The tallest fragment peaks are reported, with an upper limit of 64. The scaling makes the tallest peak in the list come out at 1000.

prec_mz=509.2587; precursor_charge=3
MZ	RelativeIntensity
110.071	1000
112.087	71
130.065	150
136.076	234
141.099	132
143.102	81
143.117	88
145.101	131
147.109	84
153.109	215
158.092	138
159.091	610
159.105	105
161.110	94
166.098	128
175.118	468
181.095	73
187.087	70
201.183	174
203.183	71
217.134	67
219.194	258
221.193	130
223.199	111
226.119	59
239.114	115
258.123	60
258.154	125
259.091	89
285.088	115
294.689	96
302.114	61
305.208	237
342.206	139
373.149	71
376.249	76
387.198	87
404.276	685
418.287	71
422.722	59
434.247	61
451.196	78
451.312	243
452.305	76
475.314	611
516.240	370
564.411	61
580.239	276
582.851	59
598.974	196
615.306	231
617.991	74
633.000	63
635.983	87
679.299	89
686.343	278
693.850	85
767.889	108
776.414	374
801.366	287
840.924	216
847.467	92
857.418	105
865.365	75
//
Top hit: [iTRAQ8plex]-VAWDAVEEM[Oxidation]R
Certainty: 99%
Molecular formula: C59[13C]7H104N17[15N]O21S
Share of listed intensity explained: 48%
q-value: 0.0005
Observed mass: 1524.754 Da
Residues whose order the peaks leave open: E8-M9
Assignments: 175.12 [y1], 451.20 [y3], 580.24 [y4], 679.30 [y5], 865.37 [y7], 404.28 [b1], 475.31 [b2], 776.41 [b4], 847.47 [b5], 158.09 [y1-NH3], 258.15 [y2-CH4SO], 387.20 [y3-CH4SO], 516.24 [y4-CH4SO], 615.31 [y5-CH4SO], 686.34 [y6-CH4SO], 801.37 [y7-CH4SO], 373.15 [internal AWD], 112.09 [imm. R-NH3], 159.09 [imm. W], 305.21 [cleaved tag]

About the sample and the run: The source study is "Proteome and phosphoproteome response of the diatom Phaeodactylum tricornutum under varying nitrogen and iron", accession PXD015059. The specimen is from Phaeodactylum tricornutum. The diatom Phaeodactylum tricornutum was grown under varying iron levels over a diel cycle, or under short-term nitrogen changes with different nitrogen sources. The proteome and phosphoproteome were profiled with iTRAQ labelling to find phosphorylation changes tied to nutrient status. Conditions of this sample: material: cells. The proteins had been digested by trypsin. Run on LTQ Orbitrap Velos.